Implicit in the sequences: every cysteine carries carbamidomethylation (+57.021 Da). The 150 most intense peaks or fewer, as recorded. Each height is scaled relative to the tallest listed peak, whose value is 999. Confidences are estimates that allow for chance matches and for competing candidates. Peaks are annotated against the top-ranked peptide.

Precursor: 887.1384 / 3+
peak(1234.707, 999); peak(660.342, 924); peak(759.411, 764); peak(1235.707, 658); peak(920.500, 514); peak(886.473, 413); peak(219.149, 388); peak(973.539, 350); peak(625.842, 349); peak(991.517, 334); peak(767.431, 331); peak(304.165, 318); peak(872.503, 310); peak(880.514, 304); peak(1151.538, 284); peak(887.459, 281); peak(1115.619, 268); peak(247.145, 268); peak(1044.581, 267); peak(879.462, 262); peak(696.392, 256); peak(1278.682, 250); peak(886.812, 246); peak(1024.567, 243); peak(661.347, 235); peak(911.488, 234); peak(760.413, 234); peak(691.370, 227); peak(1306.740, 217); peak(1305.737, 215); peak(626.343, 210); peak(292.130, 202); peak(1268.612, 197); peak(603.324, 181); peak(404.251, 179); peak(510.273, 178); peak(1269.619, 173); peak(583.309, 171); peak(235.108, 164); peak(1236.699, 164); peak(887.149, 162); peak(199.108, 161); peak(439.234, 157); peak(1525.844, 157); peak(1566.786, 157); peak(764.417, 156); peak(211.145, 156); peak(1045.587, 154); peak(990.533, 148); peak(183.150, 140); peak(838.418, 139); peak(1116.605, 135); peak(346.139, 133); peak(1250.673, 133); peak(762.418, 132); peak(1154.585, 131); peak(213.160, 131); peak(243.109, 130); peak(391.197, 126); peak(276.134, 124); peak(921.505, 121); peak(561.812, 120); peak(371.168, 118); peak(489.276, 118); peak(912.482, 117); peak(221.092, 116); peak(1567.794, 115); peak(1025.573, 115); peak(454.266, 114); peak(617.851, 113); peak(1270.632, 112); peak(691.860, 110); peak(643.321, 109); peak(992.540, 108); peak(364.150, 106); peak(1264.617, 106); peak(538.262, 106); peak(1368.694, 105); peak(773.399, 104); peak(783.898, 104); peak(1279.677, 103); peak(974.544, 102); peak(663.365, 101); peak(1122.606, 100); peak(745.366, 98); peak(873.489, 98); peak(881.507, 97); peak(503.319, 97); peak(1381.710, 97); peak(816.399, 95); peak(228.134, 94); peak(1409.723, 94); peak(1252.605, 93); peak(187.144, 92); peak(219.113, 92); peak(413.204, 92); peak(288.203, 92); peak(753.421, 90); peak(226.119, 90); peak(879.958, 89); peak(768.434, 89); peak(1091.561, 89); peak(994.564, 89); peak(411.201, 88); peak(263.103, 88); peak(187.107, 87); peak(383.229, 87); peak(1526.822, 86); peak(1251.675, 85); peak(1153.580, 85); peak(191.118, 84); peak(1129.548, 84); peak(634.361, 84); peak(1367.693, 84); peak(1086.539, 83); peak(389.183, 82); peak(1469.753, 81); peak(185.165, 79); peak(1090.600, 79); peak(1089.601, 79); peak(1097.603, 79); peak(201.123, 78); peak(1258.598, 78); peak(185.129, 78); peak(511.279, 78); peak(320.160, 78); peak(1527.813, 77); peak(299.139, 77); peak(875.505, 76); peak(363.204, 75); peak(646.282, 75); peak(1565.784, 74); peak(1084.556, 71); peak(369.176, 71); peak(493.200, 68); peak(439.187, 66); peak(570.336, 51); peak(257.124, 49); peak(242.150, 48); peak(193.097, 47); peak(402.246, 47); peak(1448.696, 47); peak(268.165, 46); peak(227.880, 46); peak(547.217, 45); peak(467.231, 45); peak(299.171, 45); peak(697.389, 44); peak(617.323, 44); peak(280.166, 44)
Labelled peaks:
ion	m/z
y2	288.203
y3	402.246
y4	489.276
y5	603.324
y6	660.342
y7	759.411
y8	872.503
y9	973.539
y10	1044.581
y11	1115.619
y12	1278.682
y13	1409.723
b4	383.229
b5	454.266
b6	583.309
b7	696.392
b8	767.431
b9	880.514
b10	994.564
b11	1122.606
b12	1250.673
b13	1381.710
y6-NH3	643.321
y11-H2O	1097.603
a3	242.150
int AIN	299.171
int NQQ	371.168
y6 13C	661.347
b7 13C	697.389
y7 13C	760.413
b8 13C	768.434
y9 13C	974.544
y10 13C	1045.587
b12 13C	1251.675
y12 13C	1279.677
Possible peptides:
- APTLAELAINQQMYAATLVGNSNLR, probability 0.99
Modifications: none
Molecular formula: C115H191N33O37S
Precursor error: +5.0 ppm
Share of listed intensity explained: 29%
From protein: TonB dependent receptor (MXAN_4559, Q1D3P6)
Residues: 693-717
Species: Myxococcus xanthus
Order taken from the database: A1-L4, L24-R25
Likely also present: VDTGCIVAFQPTVDYDIQMVSGIK [z=3] - y4 404.251, y5 503.319, y6 634.361, b6 646.282, y7 762.418, y8 875.505, y9 990.533, y11 1268.612, y12 1367.693, y14 1565.784

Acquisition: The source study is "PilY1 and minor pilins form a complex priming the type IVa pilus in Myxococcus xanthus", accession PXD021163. Derived from Myxococcus xanthus DK 1622. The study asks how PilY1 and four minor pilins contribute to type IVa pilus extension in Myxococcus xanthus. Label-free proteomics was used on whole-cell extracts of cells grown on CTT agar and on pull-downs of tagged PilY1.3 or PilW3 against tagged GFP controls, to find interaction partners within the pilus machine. Recorded for this sample: strain: DK1622 derivative. The peptides come from proteins digested with trypsin. Data were collected on Q Exactive.